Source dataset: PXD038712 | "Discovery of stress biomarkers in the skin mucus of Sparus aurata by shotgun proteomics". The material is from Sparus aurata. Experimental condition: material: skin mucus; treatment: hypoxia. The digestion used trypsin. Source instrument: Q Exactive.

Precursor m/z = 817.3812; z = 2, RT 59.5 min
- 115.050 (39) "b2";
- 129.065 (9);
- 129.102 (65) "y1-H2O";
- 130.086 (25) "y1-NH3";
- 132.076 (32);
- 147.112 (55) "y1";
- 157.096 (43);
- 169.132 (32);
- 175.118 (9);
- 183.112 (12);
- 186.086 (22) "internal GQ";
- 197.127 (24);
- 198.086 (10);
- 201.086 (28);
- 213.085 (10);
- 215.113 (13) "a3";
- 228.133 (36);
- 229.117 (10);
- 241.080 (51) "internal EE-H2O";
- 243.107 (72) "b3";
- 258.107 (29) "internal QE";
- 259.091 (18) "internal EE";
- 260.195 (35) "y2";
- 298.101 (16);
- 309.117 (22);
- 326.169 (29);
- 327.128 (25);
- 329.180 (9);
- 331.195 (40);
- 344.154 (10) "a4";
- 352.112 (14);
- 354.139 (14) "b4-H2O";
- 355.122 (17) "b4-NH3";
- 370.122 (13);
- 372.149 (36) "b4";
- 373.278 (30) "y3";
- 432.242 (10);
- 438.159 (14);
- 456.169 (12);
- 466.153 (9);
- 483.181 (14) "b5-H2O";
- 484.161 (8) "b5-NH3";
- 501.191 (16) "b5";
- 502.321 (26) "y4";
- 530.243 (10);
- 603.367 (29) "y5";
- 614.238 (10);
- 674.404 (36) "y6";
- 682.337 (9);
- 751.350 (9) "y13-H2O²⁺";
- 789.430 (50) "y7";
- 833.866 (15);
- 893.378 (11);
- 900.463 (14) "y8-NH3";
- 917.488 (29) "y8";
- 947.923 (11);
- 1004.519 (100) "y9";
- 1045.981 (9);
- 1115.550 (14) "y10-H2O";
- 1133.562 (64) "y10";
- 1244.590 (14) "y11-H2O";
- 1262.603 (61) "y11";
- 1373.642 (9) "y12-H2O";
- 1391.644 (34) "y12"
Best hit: GGQEEESQDATELLK, near certain, 99%
Modifications: none; Theoretical neutral mass: 1632.7479 Da; Mass error: -0.0 ppm; From protein: ATP-binding cassette sub-family F member 1 (ABCF1, A0A671U290); Position in protein: 595-609; Precursor neutral mass: 1632.748 Da; Order taken from the database: none